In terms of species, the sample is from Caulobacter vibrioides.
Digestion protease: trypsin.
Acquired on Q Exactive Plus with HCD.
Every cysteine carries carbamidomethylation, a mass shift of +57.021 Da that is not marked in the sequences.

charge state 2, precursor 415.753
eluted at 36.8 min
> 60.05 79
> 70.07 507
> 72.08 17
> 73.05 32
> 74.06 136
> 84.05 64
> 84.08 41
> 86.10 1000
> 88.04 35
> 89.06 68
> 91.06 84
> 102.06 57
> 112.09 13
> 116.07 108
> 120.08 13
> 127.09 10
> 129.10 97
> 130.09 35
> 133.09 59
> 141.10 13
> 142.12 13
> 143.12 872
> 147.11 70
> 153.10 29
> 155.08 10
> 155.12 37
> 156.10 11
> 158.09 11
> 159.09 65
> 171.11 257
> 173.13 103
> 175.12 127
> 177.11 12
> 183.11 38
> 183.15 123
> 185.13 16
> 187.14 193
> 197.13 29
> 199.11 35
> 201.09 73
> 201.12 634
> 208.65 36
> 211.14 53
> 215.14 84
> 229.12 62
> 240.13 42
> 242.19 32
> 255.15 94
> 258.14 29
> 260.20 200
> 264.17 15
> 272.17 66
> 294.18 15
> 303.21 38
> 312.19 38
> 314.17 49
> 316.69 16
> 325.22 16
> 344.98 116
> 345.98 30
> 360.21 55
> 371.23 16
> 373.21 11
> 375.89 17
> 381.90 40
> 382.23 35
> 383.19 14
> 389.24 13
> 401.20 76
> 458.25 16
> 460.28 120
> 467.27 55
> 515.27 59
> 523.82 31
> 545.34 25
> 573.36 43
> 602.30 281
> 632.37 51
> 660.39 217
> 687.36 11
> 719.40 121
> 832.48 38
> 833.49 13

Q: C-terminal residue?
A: Lysine (K).

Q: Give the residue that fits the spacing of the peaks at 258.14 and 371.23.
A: The observed gap, 113.09, agrees with the residue mass of leucine or isoleucine (L/I), 113.08.

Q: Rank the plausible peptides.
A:
- GLSLAELK (99%)

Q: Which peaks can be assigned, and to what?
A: 60.05 (S immonium), 84.05 (E-H2O immonium), 84.08 (K-NH3 immonium), 86.10 (L/I immonium), 102.06 (E immonium), 129.10 (y1-H2O), 130.09 (y1-NH3), 143.12 (a2), 147.11 (y1), 153.10 (b2-H2O), 171.11 (b2), 240.13 (b3-H2O), 242.19 (y2-H2O), 258.14 (b3), 260.20 (y2), 314.17 (int LAE), 371.23 (b4), 389.24 (y3), 401.20 (int SLAE), 460.28 (y4), 573.36 (y5), 660.39 (y6)